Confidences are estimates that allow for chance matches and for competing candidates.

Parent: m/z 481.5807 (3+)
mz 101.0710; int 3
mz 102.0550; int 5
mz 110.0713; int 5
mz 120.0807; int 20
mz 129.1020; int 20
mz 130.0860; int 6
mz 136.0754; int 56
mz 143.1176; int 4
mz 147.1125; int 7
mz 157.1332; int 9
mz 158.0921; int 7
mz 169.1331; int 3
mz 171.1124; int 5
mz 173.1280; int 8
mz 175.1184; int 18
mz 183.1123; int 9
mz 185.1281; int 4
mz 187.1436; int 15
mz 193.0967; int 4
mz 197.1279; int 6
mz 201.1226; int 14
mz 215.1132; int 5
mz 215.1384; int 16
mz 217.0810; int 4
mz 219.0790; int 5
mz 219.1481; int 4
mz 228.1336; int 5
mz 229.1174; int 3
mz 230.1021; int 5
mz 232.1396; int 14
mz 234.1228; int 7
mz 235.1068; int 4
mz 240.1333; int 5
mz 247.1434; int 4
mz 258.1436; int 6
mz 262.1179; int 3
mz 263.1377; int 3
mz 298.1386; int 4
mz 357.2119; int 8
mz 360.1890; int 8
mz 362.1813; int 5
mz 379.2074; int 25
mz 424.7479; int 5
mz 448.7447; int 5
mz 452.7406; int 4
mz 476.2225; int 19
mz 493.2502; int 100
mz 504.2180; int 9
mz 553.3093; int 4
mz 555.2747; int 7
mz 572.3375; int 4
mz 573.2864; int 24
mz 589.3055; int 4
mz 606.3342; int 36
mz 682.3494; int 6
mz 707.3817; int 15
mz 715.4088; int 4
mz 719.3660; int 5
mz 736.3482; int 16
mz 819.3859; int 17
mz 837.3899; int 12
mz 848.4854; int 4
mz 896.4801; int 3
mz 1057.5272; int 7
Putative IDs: {"KEVSEYTINFGR": "99%"}
Monoisotopic mass: 1441.7201 Da; Error: +0.1 ppm; Bond coverage: 9 of 11; Neutral mass: 1441.720 Da
Identified fragments: y1 at 175.1184, y2 at 232.1396, y3 at 379.2074, y4 at 493.2502, y5 at 606.3342, y6 at 707.3817, b2 at 258.1436, b3 at 357.2119, b5 at 573.2864, b6 at 736.3482, b7 at 837.3899, y1-NH3 at 158.0921, y2-NH3 at 215.1132, y3-NH3 at 362.1813, y4-NH3 at 476.2225, y5-NH3 at 589.3055, b2-H2O at 240.1333, b5-H2O at 555.2747, b7-H2O at 819.3859, int(TI-CO) at 187.1436, int(TI-H2O) at 197.1279, int(EV-CO) at 201.1226, int(TI) at 215.1384, int(SE) at 217.0810, int(IN) at 228.1336, int(EV) at 229.1174, int(NF-CO) at 234.1228, int(NF) at 262.1179, immonium E at 102.0550, immonium F at 120.0807, immonium Y at 136.0754

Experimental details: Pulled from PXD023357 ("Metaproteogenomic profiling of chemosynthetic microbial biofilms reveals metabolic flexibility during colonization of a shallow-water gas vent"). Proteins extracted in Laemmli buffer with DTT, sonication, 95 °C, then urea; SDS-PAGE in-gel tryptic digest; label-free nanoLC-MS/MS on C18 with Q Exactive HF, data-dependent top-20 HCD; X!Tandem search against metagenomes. Conditions of this sample: organism: microbial mat metagenome (Epsilon- and Gammaproteobacteria); material: filamentous microbial biofilm; setting: shallow-water marine gas vent, about 3 m depth; extract: total protein, Laemmli buffer and urea, in-gel trypsin digest; method: label-free nanoLC-MS/MS, C18, Q Exactive HF, data-dependent acquisition. Enzyme used for proteolysis: trypsin.